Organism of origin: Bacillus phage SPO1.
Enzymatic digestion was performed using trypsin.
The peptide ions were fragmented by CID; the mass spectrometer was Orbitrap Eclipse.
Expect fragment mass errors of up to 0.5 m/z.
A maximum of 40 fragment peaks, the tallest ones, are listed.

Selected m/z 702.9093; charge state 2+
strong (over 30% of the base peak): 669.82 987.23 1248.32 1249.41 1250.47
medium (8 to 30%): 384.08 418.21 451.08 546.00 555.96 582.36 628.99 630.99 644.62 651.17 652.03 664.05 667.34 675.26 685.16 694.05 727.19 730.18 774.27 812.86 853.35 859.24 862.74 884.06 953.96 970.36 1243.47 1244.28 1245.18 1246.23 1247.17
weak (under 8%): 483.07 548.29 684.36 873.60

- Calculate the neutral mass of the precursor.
  Neutral mass: 1403.804 Da; formula: (m/z − 1.00728) × 2.

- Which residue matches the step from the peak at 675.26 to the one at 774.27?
  It works out to 99.01, which fits valine (V) (residue mass 99.07).

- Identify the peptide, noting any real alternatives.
  - (tmtpro)-IQEVVSNVGR: 99%

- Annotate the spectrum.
  630.99	y6
730.18	y7
859.24	y8
987.23	y9
418.21	b1
546.00	b2
675.26	b3
774.27	b4
873.60	b5
970.36	y9-17
694.05	p-18^2+

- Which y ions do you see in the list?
  y6, y7, y8 and y9.

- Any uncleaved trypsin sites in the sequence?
  Zero.

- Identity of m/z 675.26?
  Peak at m/z 675.26, assigned b3: the first 3 residues (IQE), charge 1+.